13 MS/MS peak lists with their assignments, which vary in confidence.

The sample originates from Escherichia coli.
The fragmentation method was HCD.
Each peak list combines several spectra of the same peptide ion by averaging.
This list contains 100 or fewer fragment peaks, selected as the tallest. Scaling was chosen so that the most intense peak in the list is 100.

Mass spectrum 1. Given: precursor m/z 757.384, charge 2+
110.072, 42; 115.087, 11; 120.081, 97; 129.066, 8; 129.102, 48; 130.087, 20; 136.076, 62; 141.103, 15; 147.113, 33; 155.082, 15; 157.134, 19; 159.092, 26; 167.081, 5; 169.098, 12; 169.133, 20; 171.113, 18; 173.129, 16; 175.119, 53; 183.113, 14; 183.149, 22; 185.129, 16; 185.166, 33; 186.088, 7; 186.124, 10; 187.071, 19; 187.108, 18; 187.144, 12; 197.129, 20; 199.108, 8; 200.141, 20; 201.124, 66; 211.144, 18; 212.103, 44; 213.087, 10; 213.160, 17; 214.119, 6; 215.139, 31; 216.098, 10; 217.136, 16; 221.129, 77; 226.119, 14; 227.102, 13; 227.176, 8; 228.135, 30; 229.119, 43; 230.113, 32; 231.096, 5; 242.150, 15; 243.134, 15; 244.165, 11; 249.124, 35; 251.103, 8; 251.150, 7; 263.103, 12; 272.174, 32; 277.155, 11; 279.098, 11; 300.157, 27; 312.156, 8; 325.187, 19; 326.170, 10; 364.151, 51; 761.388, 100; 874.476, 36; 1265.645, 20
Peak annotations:
147.113	y1 +K
761.388	y7
874.476	y8 +L
1265.645	y11 +DYL
249.124	b2 +TF
364.151	b3 +D
129.102	y1-H2O
130.087	y1-NH3
221.129	a2
120.081	imm. F
136.076	imm. Y
Sequence: TFDYLLPEGMTVK [90%]
Order not fixed by the main ion series: T1-F2, Y4-L5, P7-V12

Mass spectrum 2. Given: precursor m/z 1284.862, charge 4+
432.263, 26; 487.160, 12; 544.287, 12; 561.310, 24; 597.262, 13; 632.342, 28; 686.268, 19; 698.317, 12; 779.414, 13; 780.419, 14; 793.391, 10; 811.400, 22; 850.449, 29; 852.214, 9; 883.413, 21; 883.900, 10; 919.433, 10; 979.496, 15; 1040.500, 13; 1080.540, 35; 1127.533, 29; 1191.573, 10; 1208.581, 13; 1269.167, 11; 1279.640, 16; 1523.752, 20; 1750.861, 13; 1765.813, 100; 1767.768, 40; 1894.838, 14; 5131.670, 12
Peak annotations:
632.342	y5
850.449	y7 +FA
1279.640	y11
597.262	b5
698.317	b6 +T
811.400	b7 +L
1040.500	b9 +QT
1127.533	b10 +S
1523.752	b14
1750.861	b16 +LN
793.391	b7-H2O
Sequence: TTHQETLQTSPDAILNC(+57.02)M(+15.99)TTIIINPELFGAPDC(+57.02)SAQTEAFAEWVKA [60%]; or something else [40%]

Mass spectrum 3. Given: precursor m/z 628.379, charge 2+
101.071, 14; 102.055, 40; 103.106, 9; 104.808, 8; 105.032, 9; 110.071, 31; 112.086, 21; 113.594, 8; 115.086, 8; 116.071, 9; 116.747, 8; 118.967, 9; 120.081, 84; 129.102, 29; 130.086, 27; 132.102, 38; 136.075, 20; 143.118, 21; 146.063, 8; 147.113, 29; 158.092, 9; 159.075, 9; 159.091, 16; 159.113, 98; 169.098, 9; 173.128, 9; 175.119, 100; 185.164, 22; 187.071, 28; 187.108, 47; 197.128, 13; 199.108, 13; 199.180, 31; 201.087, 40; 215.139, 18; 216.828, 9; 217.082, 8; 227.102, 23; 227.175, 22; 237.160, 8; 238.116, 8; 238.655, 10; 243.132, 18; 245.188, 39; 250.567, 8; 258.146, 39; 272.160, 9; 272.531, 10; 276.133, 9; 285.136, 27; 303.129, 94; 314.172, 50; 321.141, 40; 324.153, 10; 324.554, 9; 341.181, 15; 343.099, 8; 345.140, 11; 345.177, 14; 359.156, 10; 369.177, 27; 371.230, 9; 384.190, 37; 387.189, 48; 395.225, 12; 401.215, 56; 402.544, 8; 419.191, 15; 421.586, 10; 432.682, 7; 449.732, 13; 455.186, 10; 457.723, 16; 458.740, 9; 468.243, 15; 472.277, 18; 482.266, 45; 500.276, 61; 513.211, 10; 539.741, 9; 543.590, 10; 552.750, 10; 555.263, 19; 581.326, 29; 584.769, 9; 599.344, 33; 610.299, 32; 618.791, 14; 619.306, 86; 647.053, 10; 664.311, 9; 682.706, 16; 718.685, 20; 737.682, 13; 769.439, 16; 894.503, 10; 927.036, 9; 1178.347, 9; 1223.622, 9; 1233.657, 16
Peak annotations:
132.102	y1 +L
245.188	y2 +L
187.108	b2 +SV
258.146	b3 +A
387.189	b4 +E
500.276	b5 +L
599.344	b6 +V
769.439	b8 +IG
227.175	y2-H2O
169.098	b2-H2O
369.177	b4-H2O
482.266	b5-H2O
581.326	b6-H2O
159.113	a2
472.277	a5
314.172	int(AEL)
102.055	imm. E
Sequence: SVAELVIGELLL [99%]
Order not fixed by the main ion series: S1-V2, I7-G8, E9-L10

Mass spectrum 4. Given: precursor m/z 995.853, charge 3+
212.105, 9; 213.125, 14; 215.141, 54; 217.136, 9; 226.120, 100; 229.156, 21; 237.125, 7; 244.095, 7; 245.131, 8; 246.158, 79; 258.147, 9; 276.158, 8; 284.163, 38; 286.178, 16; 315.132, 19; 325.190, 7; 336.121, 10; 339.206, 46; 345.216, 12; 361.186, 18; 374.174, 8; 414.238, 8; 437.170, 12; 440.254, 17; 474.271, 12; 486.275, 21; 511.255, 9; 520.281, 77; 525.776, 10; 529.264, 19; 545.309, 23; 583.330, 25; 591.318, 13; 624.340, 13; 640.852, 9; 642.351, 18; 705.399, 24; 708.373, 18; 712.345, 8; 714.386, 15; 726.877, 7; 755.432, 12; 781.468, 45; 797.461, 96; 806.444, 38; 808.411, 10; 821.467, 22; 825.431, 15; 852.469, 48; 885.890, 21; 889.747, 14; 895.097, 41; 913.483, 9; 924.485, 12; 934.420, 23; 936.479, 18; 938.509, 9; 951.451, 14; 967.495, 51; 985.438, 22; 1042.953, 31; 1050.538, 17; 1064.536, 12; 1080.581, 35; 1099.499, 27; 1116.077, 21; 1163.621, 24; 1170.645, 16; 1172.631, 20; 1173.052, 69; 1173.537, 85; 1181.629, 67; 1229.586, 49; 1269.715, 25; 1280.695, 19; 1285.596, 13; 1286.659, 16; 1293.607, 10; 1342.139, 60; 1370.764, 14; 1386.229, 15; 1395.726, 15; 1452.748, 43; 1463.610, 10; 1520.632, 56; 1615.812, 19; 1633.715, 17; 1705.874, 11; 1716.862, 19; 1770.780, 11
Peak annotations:
276.158	y2 +EK
520.281	y4 +PF
705.399	y6 +GK
852.469	y7 +F
967.495	y8 +D
1080.581	y9 +L
1181.629	y10 +T
591.318	y10++
1280.695	y11 +V
640.852	y11++
1395.726	y12 +D
1452.748	y13 +G
726.877	y13++
1615.812	y14 +Y
808.411	y14++
1716.862	y15 +T
1116.077	y20++
1386.229	y25++
924.485	y25+++
215.141	b2 +TL
286.178	b3 +A
414.238	b4 +Q
529.264	b5 +D
642.351	b6 +I
755.432	b7 +L
1170.645	b11
1269.715	b12 +V
1370.764	b13 +T
1705.874	b16 +YGD
258.147	y2-H2O
1163.621	y10-H2O
511.255	b5-H2O
624.340	b6-H2O
315.132	int(AQD)
336.121	int(YGD)
374.174	int(PFE)
437.170	int(TYGD)
Sequence: TLAQDILGKTEVTYGDVTLDFGKPFEK [99%]
Order not fixed by the main ion series: T1-L2, G8-E11, G22-K23, P24-F25, E26-K27

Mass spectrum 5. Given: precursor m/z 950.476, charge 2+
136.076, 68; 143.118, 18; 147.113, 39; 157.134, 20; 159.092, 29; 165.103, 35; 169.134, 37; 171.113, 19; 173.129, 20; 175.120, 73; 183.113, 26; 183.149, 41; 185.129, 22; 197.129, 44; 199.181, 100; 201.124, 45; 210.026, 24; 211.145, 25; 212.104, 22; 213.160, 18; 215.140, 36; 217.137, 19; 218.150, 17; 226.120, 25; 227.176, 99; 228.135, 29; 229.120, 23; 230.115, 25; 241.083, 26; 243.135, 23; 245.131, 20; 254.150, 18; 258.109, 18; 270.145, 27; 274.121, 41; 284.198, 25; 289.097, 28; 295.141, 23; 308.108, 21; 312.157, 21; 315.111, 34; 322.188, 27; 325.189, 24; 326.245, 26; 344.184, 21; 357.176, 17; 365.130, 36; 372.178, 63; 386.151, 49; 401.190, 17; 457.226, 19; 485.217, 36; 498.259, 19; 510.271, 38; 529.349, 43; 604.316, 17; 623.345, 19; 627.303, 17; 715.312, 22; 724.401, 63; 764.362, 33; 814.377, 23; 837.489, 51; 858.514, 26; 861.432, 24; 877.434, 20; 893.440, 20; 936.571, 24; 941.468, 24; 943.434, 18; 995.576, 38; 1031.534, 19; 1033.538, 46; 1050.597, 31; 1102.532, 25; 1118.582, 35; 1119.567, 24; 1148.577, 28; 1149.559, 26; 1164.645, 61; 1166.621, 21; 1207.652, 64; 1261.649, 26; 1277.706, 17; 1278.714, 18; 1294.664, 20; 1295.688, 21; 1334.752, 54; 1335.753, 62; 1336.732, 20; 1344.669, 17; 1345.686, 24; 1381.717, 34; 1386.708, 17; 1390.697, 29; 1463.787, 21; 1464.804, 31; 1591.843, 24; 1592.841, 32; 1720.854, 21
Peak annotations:
175.120	y1 +R
529.349	y5
858.514	y8 +TLD
995.576	y9 +H
1207.652	y11 +PD
604.316	y11++
1294.664	y12 +S
1381.717	y13 +S
372.178	b3 +(+42.01)-TDL
241.083	b2-H2O
344.184	a3
941.468	parent-H2O++
1295.688	y12 iso1
Sequence: (+42.01)-TDLFSSPDHTLDALGLR [90%]
Order not fixed by the main ion series: T1-L3, P7-D8, T10-D12, A13-L16

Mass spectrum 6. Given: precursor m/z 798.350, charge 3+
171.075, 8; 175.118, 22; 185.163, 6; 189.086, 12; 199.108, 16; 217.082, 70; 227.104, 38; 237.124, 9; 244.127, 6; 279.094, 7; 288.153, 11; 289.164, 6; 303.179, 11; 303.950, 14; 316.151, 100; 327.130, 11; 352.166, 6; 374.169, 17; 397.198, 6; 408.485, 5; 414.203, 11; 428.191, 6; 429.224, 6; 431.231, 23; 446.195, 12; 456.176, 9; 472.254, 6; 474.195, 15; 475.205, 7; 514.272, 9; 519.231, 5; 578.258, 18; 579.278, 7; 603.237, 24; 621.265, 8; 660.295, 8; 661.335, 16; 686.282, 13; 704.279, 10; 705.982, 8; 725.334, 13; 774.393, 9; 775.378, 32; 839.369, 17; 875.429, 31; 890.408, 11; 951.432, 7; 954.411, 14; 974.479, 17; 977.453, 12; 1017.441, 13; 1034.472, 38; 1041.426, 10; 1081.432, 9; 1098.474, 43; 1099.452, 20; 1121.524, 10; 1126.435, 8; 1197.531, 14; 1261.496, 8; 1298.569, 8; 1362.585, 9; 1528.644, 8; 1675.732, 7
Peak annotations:
175.118	y1 +R
303.179	y2 +Q
431.231	y3 +Q
578.258	y4 +M(+15.99)
725.334	y5 +F
839.369	y6 +N
954.411	y7 +D
1041.426	y8 +S
1098.474	y9 +G
1261.496	y10 +Y
1362.585	y11 +T
217.082	b2 +TD
316.151	b3 +V
429.224	b4 +L
414.203	y3-NH3
514.272	y4-CH4SO
661.335	y5-CH4SO
775.378	y6-CH4SO
890.408	y7-CH4SO
1034.472	y9-CH4SO
1081.432	y9-NH3
1197.531	y10-CH4SO
1298.569	y11-CH4SO
189.086	a2
288.153	a3
199.108	int(PE-CO)
227.104	int(PE)
374.169	int(PEF)
603.237	int(PEFGGD)
Sequence: TDVLPEFGGDTYGSDNFM(+15.99)QQR [99%]
Order not fixed by the main ion series: T1-D2, P5-D10

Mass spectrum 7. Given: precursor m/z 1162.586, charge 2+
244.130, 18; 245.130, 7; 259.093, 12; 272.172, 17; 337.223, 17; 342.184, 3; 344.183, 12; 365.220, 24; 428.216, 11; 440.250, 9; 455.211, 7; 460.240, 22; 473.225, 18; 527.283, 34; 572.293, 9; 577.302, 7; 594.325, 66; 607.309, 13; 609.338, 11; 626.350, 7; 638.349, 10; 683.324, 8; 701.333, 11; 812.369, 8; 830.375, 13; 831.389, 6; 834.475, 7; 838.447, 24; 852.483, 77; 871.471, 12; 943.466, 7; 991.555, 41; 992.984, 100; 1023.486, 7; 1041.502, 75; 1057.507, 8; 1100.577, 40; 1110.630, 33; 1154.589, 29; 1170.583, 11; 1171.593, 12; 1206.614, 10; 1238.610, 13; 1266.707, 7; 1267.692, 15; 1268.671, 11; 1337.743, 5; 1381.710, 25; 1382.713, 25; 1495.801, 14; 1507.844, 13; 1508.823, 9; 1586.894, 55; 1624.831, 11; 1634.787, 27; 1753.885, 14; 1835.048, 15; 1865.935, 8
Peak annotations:
460.240	y4
607.309	y5 +F
1041.502	y9
1154.589	y10 +L
1381.710	y12 +NL
344.183	b3 +TLE
473.225	b4 +E
572.293	b5 +V
701.333	b6 +E
830.375	b7 +E
943.466	b8 +I
1057.507	b9 +N
1170.583	b10 +L
244.130	y2-H2O
1023.486	y9-H2O
455.211	b4-H2O
683.324	b6-H2O
812.369	b7-H2O
245.130	y2-H2O iso1
831.389	b7 iso1
1171.593	b10 iso1
1382.713	y12 iso1
Sequence: TLEEVEEINLLPAHEFPTDK [99%]
Order not fixed by the main ion series: T1-E3, P12-E15, P17-K20

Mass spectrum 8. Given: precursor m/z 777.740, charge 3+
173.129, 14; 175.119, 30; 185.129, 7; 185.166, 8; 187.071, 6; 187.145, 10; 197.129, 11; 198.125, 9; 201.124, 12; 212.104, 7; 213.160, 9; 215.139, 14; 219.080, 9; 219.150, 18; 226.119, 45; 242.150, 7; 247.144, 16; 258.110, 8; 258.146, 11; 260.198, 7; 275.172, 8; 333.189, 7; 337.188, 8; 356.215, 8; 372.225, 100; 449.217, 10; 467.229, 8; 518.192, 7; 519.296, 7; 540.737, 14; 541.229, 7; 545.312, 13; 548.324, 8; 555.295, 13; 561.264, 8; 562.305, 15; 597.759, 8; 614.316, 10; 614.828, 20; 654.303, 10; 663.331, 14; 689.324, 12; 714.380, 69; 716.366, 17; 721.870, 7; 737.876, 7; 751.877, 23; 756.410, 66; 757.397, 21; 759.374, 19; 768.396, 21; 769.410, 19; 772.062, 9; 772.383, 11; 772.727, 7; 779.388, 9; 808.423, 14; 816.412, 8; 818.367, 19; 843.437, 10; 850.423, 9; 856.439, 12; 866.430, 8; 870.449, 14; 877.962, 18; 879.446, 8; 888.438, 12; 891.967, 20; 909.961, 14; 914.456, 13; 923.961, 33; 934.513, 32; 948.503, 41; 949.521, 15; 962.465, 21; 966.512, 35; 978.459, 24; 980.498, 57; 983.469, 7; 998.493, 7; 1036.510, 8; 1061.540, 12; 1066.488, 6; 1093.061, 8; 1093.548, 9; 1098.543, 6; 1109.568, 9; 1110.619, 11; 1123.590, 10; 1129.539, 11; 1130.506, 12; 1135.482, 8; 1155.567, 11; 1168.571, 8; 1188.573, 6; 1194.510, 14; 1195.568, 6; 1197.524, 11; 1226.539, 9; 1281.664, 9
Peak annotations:
275.172	y2 +QK
372.225	y3 +P
716.366	y6 +C(+57.02)AL
614.316	b12++
751.877	b15++ +FGA
808.423	b16++ +L
888.438	b17++ +C(+57.02)
923.961	b18++ +A
980.498	b19++ +L
1093.061	b21++ +PQ
258.146	y2-NH3
983.469	b9-NH3
756.410	parent-CH4SO+++
772.062	parent-NH3+++
242.150	int(GAL)
772.383	parent-NH3+++ iso1
772.727	parent-NH3+++ iso2
1093.548	b21++ iso1
Sequence: TRRPEVM(+15.99)GGLGGFGALC(+57.02)ALPQK [90%]
Order not fixed by the main ion series: T1-G12, F13-A15

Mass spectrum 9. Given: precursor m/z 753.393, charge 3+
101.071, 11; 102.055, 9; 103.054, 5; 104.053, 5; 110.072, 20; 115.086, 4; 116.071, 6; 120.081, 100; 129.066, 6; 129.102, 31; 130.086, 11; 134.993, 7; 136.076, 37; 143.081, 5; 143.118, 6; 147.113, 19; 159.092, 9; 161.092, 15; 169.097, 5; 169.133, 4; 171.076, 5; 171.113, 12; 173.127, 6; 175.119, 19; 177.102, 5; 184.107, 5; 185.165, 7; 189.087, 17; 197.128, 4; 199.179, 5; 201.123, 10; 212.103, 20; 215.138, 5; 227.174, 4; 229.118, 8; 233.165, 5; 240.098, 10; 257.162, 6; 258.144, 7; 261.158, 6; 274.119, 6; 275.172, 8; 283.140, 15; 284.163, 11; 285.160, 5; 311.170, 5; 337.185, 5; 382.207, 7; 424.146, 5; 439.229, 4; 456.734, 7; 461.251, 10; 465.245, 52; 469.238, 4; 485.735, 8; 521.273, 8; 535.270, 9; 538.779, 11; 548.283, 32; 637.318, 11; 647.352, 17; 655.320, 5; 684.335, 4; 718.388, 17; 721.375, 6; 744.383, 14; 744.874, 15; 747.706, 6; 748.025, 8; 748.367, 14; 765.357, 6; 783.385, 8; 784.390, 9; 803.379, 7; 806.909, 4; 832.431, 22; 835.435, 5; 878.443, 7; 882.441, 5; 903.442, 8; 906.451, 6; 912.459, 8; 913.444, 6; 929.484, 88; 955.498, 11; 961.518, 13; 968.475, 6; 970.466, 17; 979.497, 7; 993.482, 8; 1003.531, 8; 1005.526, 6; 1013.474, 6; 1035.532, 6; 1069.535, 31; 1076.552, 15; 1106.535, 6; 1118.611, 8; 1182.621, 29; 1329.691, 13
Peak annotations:
147.113	y1 +K
275.172	y2 +Q
461.251	y3 +W
718.388	y6 +AVS
832.431	y7 +N
929.484	y8 +P
465.245	y8++
1076.552	y9 +F
538.779	y9++
189.087	b2 +TS
970.466	b9
485.735	b9++
1069.535	b10 +V
535.270	b10++
1182.621	b11 +L
1329.691	b12 +F
129.102	y1-H2O
130.086	y1-NH3
257.162	y2-H2O
258.144	y2-NH3
912.459	y8-NH3
456.734	y8-NH3++
171.076	b2-H2O
284.163	b3-H2O
1005.526	b10-CH4SO
1118.611	b11-CH4SO
161.092	a2
143.118	int(AV-CO)
171.113	int(AV)
173.127	int(SL-CO)
184.107	int(PN-CO)
201.123	int(SL)
212.103	int(PN)
229.118	int(EV)
233.165	int(LF-CO)
261.158	int(LF)
274.119	int(SW)
283.140	int(PNA)
285.160	int(NAV)
382.207	int(PNAV)
469.238	int(PNAVS)
655.320	int(PNAVSW)
101.071	imm. Q
102.055	imm. E
104.053	imm. M
110.072	imm. H
120.081	imm. F
159.092	imm. W
Sequence: TSLVM(+15.99)VHGEVLFPNAVSWQK [99%]
Order not fixed by the main ion series: T1-S2, L3-E9, A15-S17

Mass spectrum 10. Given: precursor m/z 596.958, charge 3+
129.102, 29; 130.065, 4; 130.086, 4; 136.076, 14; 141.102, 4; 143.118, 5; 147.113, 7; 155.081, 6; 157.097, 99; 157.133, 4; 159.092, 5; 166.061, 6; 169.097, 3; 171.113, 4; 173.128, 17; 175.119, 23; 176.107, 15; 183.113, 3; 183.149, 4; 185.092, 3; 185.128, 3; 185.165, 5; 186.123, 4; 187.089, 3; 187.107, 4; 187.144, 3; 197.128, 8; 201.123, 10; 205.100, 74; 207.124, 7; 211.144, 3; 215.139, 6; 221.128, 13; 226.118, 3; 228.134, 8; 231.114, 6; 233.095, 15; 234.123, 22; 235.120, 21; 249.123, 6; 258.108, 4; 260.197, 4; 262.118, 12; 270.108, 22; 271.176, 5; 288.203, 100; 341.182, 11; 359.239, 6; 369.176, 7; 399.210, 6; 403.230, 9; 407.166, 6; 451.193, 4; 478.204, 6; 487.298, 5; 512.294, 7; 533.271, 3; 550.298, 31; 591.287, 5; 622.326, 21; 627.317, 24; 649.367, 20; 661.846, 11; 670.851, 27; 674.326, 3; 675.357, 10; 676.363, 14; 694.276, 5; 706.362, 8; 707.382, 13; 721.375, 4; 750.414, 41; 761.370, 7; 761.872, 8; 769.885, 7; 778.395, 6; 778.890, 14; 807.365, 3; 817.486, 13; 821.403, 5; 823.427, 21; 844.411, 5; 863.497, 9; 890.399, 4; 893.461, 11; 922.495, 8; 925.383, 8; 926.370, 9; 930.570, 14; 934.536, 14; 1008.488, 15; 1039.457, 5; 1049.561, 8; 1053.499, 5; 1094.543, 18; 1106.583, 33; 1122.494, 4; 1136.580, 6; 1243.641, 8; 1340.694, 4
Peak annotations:
175.119	y1 +R
288.203	y2 +L
403.230	y3 +D
550.298	y4 +F
649.367	y5 +V
750.414	y6 +T
863.497	y7 +I
934.536	y8 +A
1049.561	y9 +D
1106.583	y10 +G
1243.641	y11 +H
622.326	y11++
1340.694	y12 +P
670.851	y12++
721.375	y13++ +T
778.890	y14++ +N(+0.98)
844.411	y15++ +M
233.095	b2 +TM
926.370	b9
1039.457	b10 +I
271.176	y2-NH3
533.271	y4-NH3
661.846	y12-H2O++
769.885	y14-H2O++
1122.494	b11-H2O
205.100	a2
591.287	parent-NH3+++
157.133	int(AI-CO)
173.128	int(TV-CO)
183.113	int(TV-H2O)
185.128	int(AI)
187.144	int(IT-CO)
197.128	int(IT-H2O)
201.123	int(TV)
207.124	int(PH-CO)
215.139	int(IT)
235.120	int(PH)
407.166	int(PHGD)
451.193	int(N(+0.98)TPH)
478.204	int(PHGDA)
Sequence: TMN(+0.98)TPHGDAITVFDLR [99%]
Order not fixed by the main ion series: none

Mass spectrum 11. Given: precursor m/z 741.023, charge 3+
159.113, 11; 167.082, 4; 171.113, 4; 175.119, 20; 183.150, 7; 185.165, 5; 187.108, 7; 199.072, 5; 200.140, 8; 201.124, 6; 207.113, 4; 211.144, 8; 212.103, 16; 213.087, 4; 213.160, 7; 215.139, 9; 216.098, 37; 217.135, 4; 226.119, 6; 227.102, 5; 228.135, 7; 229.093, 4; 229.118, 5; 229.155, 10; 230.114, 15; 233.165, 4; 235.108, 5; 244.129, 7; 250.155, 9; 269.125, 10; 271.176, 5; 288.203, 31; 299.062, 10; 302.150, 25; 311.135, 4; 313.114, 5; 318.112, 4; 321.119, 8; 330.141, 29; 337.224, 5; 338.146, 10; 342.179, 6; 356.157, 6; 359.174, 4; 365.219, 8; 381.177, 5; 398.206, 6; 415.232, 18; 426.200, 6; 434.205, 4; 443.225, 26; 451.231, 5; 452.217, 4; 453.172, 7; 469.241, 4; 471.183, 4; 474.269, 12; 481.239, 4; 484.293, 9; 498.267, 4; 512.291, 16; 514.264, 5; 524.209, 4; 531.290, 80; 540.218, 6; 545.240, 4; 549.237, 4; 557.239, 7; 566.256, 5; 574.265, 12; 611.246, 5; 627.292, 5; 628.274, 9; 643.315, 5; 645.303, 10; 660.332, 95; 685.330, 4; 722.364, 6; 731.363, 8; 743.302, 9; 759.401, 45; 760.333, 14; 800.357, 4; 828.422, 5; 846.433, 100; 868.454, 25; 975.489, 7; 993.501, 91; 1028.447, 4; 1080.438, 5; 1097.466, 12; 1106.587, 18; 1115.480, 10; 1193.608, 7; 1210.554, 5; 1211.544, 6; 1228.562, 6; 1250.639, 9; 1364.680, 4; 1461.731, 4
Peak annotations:
175.119	y1 +R
288.203	y2 +I
474.269	y4 +GE
531.290	y5 +G
660.332	y6 +E
759.401	y7 +V
846.433	y8 +S
993.501	y9 +F
1106.587	y10 +L
1193.608	y11 +S
1250.639	y12 +G
1364.680	y13 +N
1461.731	y14 +P
216.098	b2 +TN
330.141	b3 +N
443.225	b4 +L
574.265	b5 +M
645.303	b6 +A
760.333	b7 +D
1028.447	b10 +PNG
1115.480	b11 +S
1228.562	b12 +L
271.176	y2-NH3
514.264	y5-NH3
828.422	y8-H2O
975.489	y9-H2O
722.364	y14-H2O++
199.072	b2-NH3
313.114	b3-NH3
426.200	b4-NH3
557.239	b5-NH3
627.292	b6-H2O
628.274	b6-NH3
743.302	b7-NH3
1097.466	b11-H2O
1210.554	b12-H2O
1211.544	b12-NH3
302.150	a3
415.232	a4
159.113	int(SV-CO)
187.108	int(SV)
200.140	int(NL-CO)
201.124	int(SL)
207.113	int(FS-CO)
212.103	int(PN)
213.087	int(DP)
228.135	int(NL)
229.093	int(NN)
229.118	int(VE)
235.108	int(FS)
269.125	int(PNG)
318.112	int(MAD)
342.179	int(NNL)
356.157	int(PNGS)
359.174	int(NLM)
469.241	int(PNGSL)
Sequence: TNNLMADPNGSLFSVEGGEIR [99%]
Order not fixed by the main ion series: T1-N2, G18-E19

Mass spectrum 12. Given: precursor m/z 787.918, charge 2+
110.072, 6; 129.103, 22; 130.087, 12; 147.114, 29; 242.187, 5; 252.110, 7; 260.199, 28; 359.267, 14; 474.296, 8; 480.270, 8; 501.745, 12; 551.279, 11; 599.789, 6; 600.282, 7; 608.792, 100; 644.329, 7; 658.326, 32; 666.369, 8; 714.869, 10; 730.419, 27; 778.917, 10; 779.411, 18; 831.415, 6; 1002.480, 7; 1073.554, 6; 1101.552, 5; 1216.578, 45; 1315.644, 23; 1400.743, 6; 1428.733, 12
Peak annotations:
147.114	y1 +K
260.199	y2 +L
359.267	y3 +V
474.296	y4 +D
480.270	b4
831.415	b7 +STY
1002.480	b9 +GN
501.745	b9++
1101.552	b10 +V
551.279	b10++
1216.578	b11 +D
608.792	b11++
1315.644	b12 +V
658.326	b12++
1428.733	b13 +L
714.869	b13++
129.103	y1-H2O
130.087	y1-NH3
242.187	y2-H2O
599.789	b11-H2O++
600.282	b11-NH3++
1073.554	a10
1400.743	a13
778.917	parent-H2O++
779.411	parent-NH3++
110.072	imm. H
Sequence: SRVHSTYGNVDVLK [99%]
Order not fixed by the main ion series: S1-H4, S5-Y7, G8-N9

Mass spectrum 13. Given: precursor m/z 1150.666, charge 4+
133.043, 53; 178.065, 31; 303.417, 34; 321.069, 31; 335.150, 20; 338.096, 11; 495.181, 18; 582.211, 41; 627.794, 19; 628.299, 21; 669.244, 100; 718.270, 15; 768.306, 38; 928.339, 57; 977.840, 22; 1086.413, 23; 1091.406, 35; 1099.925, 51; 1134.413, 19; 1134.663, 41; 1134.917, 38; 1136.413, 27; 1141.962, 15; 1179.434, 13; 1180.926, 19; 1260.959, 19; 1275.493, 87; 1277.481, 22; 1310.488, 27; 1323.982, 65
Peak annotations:
335.150	y2 +C(+57.02)R
495.181	y3 +C(+57.02)
582.211	y4 +S
669.244	y5 +S
768.306	y6 +V
928.339	y7 +C(+57.02)
1091.406	y8 +Y
1275.493	y10 +PS
718.270	y11++ +C(+57.02)
1099.925	b17++
1323.982	b20++ +C(+57.02)C(+57.02)Q
321.069	int(C(+57.02)C(+57.02))
133.043	imm. C(cam)
Sequence: TTC(+57.02)C(+57.02)RPSC(+57.02)C(+57.02)RPQC(+57.02)C(+57.02)QSVC(+57.02)C(+57.02)QPTC(+57.02)C(+57.02)C(+57.02)PSYC(+57.02)VSSC(+57.02)C(+57.02)R [90%]
Order not fixed by the main ion series: T1-V17, C18-Q20, P21-C24, P26-S27, C34-R35